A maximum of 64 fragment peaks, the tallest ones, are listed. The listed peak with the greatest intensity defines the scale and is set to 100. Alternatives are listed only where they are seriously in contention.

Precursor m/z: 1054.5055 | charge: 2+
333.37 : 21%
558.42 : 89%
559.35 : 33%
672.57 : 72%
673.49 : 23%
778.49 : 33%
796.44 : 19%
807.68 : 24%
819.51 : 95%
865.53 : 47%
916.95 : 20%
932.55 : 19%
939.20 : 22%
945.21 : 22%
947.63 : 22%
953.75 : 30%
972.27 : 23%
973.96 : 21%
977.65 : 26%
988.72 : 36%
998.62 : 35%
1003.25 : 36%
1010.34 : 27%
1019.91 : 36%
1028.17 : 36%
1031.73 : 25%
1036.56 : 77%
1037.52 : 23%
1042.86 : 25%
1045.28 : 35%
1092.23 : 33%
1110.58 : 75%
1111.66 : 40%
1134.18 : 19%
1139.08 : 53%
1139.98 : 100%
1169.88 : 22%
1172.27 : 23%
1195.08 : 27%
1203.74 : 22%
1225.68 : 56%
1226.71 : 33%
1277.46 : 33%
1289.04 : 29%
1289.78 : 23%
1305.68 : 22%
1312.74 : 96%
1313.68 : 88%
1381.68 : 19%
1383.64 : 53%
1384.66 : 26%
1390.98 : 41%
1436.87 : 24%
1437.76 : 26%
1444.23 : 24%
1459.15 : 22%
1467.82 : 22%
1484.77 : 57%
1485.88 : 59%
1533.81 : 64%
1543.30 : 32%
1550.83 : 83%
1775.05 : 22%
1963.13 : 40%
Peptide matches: {"LTFDFTASDYQFNPQSVK": "99%"}
PTMs: none; Formula: C97H138N22O31; Theoretical neutral mass: 2106.9898 Da; Precursor error: +3.1 ppm; Matched intensity: 53%; Cleavages seen: 10 of 17; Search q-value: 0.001; Observed mass: 2106.996 Da
Annotated peaks: 333.37 y3+, 558.42 y5+, 559.35 y5+ isotope, 672.57 y6+, 673.49 y6+ isotope, 778.49 b7-H2O+, 796.44 b7+, 807.68 y14-H2O++, 819.51 y7+, 865.53 b8-H2O+, 947.63 y8+, 998.62 b9+, 1045.28 parent-H2O++, 1110.58 y9+, 1111.66 y9+ isotope, 1225.68 y10+, 1226.71 y10+ isotope, 1289.78 b11+, 1312.74 y11+, 1313.68 y11+ isotope, 1383.64 y12+, 1384.66 y12+ isotope, 1436.87 b12+, 1437.76 b12+ isotope, 1467.82 y13-NH3+, 1484.77 y13+, 1485.88 y13+ isotope, 1550.83 b13+

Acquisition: Species in the dataset: Bathymodiolus thermophilus and Bathymodiolus azoricus. Conditions of this sample: material: gill tissue. Enzyme: trypsin. Fragment masses are of low resolution, good to about 0.5 m/z.